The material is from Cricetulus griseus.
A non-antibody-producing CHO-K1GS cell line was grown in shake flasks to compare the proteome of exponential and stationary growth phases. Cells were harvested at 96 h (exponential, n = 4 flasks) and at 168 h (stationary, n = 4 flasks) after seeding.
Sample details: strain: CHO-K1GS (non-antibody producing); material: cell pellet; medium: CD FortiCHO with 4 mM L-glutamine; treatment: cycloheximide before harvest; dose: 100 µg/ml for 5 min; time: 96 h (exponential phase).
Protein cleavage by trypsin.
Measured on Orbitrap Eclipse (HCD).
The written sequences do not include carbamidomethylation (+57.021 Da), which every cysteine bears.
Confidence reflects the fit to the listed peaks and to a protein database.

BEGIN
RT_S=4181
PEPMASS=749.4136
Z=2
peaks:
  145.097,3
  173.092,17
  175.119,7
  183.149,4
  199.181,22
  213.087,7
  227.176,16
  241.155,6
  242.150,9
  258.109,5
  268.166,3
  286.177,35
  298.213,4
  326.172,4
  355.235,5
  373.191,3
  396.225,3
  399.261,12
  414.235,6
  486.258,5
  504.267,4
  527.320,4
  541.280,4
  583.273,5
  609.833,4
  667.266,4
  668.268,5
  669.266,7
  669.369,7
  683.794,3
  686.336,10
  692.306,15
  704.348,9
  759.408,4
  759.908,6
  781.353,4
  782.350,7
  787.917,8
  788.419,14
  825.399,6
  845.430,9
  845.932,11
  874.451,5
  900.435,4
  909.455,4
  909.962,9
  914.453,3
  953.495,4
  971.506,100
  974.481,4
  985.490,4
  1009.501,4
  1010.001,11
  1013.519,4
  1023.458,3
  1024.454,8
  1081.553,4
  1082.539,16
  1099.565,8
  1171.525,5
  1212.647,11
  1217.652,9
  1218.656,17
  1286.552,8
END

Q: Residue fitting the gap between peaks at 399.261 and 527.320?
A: Peak-to-peak difference 128.059; matches glutamine (Q), residue mass 128.059.

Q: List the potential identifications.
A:
#1 TAILQPGIAEDLEK - very strong, 99%

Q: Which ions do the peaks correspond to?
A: 504.267 (y4) | 704.348 (y6) | 874.451 (y8) | 971.506 (y9) | 486.258 (y9^2) | 1099.565 (y10) | 1212.647 (y11) | 173.092 (b2) | 286.177 (b3) | 399.261 (b4) | 527.320 (b5) | 686.336 (y6-18) | 953.495 (y9-18) | 1081.553 (y10-18) | 1082.539 (y10-17) | 541.280 (y10-18^2) | 268.166 (b3-18) | 145.097 (a2) | 199.181 (int. IL-28) | 227.176 (int. IL) | 242.150 (int. LQ) | 298.213 (int. AIL) | 355.235 (int. ILQ) | 396.225 (int. LQPG) | 583.273 (int. PGIAED)

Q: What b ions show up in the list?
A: b2, b3, b4 and b5.

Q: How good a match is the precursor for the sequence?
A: The deviation from the calculated m/z of 749.4116 is +2.7 ppm.

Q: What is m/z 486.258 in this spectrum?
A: Assignment for m/z 486.258: y9^2, i.e. the last 9 residues (PGIAEDLEK), charge 2+.

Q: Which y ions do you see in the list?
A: y4, y6, y8, y9, y10 and y11.